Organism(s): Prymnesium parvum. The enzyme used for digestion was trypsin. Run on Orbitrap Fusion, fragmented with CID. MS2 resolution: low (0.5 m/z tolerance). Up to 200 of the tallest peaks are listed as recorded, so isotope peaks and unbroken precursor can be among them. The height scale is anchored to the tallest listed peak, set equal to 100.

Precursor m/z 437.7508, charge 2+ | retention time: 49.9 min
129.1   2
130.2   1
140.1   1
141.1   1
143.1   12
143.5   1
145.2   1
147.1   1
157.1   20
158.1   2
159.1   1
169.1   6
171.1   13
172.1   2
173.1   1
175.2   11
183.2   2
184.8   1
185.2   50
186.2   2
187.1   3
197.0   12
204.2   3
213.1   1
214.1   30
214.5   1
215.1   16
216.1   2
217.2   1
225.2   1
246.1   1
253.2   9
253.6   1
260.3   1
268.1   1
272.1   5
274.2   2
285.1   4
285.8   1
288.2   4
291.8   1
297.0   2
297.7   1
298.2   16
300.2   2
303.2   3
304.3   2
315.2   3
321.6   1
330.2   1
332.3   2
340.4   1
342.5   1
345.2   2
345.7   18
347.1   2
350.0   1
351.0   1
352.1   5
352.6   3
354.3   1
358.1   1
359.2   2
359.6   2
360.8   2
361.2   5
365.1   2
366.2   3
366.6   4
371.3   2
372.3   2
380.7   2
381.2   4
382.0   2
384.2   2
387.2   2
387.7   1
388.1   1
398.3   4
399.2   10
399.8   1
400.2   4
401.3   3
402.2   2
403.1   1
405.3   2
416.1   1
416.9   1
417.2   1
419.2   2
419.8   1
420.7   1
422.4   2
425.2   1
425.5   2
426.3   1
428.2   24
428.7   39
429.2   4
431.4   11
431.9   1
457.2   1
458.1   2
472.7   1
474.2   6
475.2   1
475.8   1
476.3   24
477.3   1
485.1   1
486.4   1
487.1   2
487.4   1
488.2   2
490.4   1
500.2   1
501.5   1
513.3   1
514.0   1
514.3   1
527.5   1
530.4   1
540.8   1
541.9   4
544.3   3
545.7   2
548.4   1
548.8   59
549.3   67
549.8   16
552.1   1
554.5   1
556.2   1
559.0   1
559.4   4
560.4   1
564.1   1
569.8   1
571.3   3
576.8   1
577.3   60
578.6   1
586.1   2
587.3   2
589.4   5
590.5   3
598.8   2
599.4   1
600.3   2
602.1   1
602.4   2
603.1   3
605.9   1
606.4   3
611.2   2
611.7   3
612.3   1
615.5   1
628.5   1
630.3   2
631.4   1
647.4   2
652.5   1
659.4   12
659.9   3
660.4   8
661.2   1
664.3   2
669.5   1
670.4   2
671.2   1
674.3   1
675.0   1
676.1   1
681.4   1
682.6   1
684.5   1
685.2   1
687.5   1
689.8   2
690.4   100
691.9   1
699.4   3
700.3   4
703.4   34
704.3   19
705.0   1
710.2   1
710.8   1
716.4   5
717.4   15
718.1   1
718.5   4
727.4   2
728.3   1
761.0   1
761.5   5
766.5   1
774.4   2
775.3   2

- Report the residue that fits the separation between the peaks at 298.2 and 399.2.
  The residue mass of threonine (T) is 101.0, which matches the gap of 101.0.

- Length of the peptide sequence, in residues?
  It contains 8 residues.

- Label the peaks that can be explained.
  175.2: y1
361.2: y3
476.3: y4
577.3: y5
690.4: y6
345.7: y6++
761.5: y7
185.2: b2
298.2: b3
399.2: b4
157.1: a2 or y1-H2O
428.7: p-H2O++
477.3: y4 iso1

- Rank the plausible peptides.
  LAITDSVR - 99%

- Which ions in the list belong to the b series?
  b2, b3 and b4.